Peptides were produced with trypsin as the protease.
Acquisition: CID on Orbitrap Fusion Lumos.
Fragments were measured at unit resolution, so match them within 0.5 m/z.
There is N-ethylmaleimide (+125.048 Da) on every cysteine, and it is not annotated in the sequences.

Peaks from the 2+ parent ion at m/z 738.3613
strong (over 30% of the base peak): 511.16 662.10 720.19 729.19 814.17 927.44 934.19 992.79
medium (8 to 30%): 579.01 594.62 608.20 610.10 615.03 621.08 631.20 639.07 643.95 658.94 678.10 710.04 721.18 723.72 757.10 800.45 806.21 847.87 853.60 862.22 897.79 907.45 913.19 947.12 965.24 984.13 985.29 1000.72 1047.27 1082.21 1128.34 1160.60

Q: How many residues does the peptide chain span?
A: Its length is 13 residues.

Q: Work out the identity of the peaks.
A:
mz,ion
511.16,y4
610.10,y5 +V
757.10,y6 +F
814.17,y7 +G
927.44,y8 +I
662.10,b6
965.24,b9 +GFV
1128.34,b10 +Y
729.19,prec-H2O^2+

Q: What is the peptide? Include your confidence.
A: {"ASFDQIGFVYSNK": 0.99}

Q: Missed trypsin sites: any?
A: Zero.

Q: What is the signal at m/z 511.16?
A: The peak at m/z 511.16 is y4: the last 4 residues (YSNK), charge 1+.

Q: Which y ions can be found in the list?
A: y4, y5, y6, y7 and y8.

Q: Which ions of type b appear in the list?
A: b6, b9 and b10.